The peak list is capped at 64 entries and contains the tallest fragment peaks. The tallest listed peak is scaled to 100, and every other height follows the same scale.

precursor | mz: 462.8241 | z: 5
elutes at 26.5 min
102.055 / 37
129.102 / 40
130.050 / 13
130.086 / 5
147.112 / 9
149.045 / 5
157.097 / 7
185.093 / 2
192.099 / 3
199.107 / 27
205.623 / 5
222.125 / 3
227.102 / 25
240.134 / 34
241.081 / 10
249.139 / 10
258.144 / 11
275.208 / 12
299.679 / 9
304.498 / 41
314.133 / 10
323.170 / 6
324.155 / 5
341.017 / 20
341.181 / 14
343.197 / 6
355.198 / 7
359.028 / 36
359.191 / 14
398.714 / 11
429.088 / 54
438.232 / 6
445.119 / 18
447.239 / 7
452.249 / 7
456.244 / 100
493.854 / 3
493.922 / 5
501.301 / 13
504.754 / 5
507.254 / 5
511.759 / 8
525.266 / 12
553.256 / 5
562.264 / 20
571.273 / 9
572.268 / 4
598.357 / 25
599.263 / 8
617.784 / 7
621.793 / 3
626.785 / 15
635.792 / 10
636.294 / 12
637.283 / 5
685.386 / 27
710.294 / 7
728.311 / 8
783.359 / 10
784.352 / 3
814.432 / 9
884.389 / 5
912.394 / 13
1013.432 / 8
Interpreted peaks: b4+ (456.244); y8+++ (304.498); y1-H2O+ (129.102); a1+ (102.055); b2-H2O+ (240.134); int. TP (199.107); y6+ (685.386); int. EP (227.102); y5+ (598.357); b10-H2O++ (562.264); b11-H2O++ (626.785); b3-H2O+ (341.181); b3+ (359.191); y4+ (501.301); b5-H2O+ (525.266); y2+ (275.208); b17+++ (636.294); b2+ (258.144); y7-H2O++ (398.714); int. PES (314.133); b11++ (635.792); y1+ (147.112); y7+ (814.432); y5++ (299.679); b10++ (571.273); int. PKEEDE (728.311); y9-H2O++ (511.759); int. PKEED (599.263); int. PKE (355.198); y8-H2O++ (447.239); int. PS-CO (157.097); int. PPEK (452.249); y6++ (343.197); b4-H2O+ (438.232); int. PPE (324.155); b9-H2O++ (504.754); y1-NH3+ (130.086); int. PESPPE (637.283); int. PS (185.093)
ID: EKTPSPKEEDEEPESPPEKK, firm
Formula: C98H156N24O40; Theoretical neutral mass: 2309.0911 Da; Precursor mass error: -3.0 ppm; Bond coverage: 13 of 19; Protein: Nuclear ubiquitous casein and cyclin-dependent kinase substrate 1 (NUCKS1, Q9H1E3); Location: 200-219; Species: Homo sapiens; Measured neutral mass: 2309.084 Da; Residues the ladder does not order: E1-K2, S5-D10

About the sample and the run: Taxon: Homo sapiens. The study asks which proteins released by acute myeloid leukemia blasts, either as soluble secreted factors or in extracellular vesicles such as exosomes, might mediate apoptosis resistance as measured by the Anti-Apoptotic Index. This part holds 10 runs in two series (A and B, five each). Recorded for this sample: clinical group: acute myeloid leukemia; method: Q Exactive LC-MS/MS. Enzyme used for proteolysis: trypsin. Fragmentation mode: HCD.